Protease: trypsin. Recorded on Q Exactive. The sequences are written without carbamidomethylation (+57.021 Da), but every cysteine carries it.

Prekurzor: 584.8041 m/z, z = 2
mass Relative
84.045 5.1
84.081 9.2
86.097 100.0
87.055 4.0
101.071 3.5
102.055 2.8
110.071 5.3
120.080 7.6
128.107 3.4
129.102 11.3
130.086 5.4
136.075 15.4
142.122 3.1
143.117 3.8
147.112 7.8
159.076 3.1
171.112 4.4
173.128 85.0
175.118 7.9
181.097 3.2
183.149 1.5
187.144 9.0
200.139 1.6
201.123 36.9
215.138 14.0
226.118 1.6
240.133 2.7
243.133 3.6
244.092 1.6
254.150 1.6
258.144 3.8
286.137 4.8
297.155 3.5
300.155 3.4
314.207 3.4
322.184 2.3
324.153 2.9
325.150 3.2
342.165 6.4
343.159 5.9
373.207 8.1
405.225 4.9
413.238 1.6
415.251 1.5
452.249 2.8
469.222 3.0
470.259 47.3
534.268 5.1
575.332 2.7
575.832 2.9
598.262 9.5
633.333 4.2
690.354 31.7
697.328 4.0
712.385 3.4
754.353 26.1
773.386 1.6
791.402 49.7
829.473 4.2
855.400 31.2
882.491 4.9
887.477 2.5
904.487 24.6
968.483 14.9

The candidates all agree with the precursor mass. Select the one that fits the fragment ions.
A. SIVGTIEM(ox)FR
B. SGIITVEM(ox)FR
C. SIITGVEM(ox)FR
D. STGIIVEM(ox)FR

Answer: C, SIITGVEM(ox)FR. Match counts for b and y ions: 6 for A, 6 for B, 11 for C and 5 for D.

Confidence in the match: 99%
Interpreted peaks: 84.045 = imm E-H2O; 86.097 = imm L/I; 102.055 = imm E; 120.080 = imm F; 159.076 = int TG; 173.128 = a2+; 175.118 = y1+; 187.144 = int IT-CO; 201.123 = b2+; 215.138 = int IT; 240.133 = int TGV-H2O; 258.144 = int TGV; 286.137 = int GVE; 314.207 = b3+; 322.184 = y2+; 405.225 = y3-CH4SO+; 415.251 = b4+; 469.222 = y3+; 534.268 = y4-CH4SO+; 598.262 = y4+; 633.333 = y5-CH4SO+; 690.354 = y6-CH4SO+; 697.328 = y5+; 754.353 = y6+; 791.402 = y7-CH4SO+; 855.400 = y7+; 904.487 = y8-CH4SO+; 968.483 = y8+